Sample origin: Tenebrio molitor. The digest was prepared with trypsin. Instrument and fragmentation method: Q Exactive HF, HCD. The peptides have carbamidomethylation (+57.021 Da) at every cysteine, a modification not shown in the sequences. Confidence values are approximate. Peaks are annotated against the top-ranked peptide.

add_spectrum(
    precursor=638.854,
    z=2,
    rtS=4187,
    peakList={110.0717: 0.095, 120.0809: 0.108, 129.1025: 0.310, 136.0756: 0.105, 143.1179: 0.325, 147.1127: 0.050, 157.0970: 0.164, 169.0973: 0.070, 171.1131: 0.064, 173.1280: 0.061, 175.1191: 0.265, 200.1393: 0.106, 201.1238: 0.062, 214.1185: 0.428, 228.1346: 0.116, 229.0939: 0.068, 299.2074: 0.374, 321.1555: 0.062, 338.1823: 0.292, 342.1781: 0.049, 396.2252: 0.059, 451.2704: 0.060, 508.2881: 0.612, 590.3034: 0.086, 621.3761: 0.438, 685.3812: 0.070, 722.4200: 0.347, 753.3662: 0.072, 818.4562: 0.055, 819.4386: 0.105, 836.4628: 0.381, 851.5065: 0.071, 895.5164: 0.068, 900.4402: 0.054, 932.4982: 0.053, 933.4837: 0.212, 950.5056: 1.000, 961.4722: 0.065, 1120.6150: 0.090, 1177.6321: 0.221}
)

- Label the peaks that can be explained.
  950.5056 = y8, 508.2881 = y4, 621.3761 = y5, 214.1185 = b3, 836.4628 = y7, 722.4200 = y6, 143.1179 = internal GI-CO, 129.1025 = a2, 338.1823 = y2, 175.1191 = y1, 1177.6321 = y11, 933.4837 = y8-NH3, 157.0970 = b2, 228.1346 = internal IN, 200.1393 = internal IN-CO, 136.0756 = Y immonium, 819.4386 = y7-NH3, 1120.6150 = y10, 229.0939 = internal NN, 171.1131 = internal GI, 321.1555 = y2-NH3, 451.2704 = y3, 818.4562 = y7-H2O, 932.4982 = y8-H2O, 342.1781 = internal INN

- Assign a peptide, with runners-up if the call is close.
  VGGINNTIGIYR
Reliability: very strong
Competing matches: nothing close

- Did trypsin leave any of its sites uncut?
  Count: 0.

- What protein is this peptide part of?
  Uncharacterized protein (GEV33_011695, A0A8J6HA95), residues 108 to 119.